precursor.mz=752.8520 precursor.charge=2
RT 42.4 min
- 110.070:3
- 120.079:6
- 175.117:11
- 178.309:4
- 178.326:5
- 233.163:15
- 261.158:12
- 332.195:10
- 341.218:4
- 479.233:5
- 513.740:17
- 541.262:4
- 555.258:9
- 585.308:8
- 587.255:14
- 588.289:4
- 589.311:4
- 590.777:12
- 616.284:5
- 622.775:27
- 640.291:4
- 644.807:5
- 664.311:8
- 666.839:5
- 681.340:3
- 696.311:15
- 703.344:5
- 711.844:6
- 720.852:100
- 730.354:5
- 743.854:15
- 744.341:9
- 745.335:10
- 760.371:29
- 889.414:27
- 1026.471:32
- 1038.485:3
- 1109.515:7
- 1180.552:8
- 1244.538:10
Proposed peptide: LFAM[Oxidation]HEGNWVER (99%)
Modified residues: oxidation on M4; Molecular formula: C67H97N19O19S; Precursor error: -2.3 ppm; Explained intensity: 86%; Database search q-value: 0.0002; Precursor neutral mass: 1503.689 Da; Residues whose order the peaks leave open: W9-E11
Peaks accounted for:
- 110.070:3 (Imm-H)
- 120.079:6 (Imm-F)
- 175.117:11 (y1+)
- 178.309:4 (unassigned)
- 178.326:5 (unassigned)
- 233.163:15 (a2+)
- 261.158:12 (b2+)
- 332.195:10 (b3+)
- 341.218:4 (unassigned)
- 479.233:5 (b4+)
- 513.740:17 (y8++)
- 541.262:4 (unassigned)
- 555.258:9 (y9-CH4SO++)
- 585.308:8 (unassigned)
- 587.255:14 (y9++)
- 588.289:4 (unassigned)
- 589.311:4 (y4+)
- 590.777:12 (y10-CH4SO++)
- 616.284:5 (b5+)
- 622.775:27 (y10++)
- 640.291:4 (unassigned)
- 644.807:5 (unassigned)
- 664.311:8 (y11-CH4SO++)
- 666.839:5 (unassigned)
- 681.340:3 (unassigned)
- 696.311:15 (y11++)
- 703.344:5 (y5+)
- 711.844:6 (unassigned)
- 720.852:100 (prec-CH4SO++)
- 730.354:5 (unassigned)
- 743.854:15 (prec-H2O++)
- 744.341:9 (prec-NH3++)
- 745.335:10 (b6+)
- 760.371:29 (y6+)
- 889.414:27 (y7+)
- 1026.471:32 (y8+)
- 1038.485:3 (unassigned)
- 1109.515:7 (unassigned)
- 1180.552:8 (y10-CH4SO+)
- 1244.538:10 (y10+)

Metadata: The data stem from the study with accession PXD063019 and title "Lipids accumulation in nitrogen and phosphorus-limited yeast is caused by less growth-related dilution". Organisms in this study: Yarrowia lipolytica and Rhodotorula toruloides. Recorded for this sample: strain: IFO0880; material: cells; method: label-free data-dependent acquisition, Orbitrap Fusion Lumos. Enzymatic digestion was performed using trypsin. Fragment ions were generated by HCD.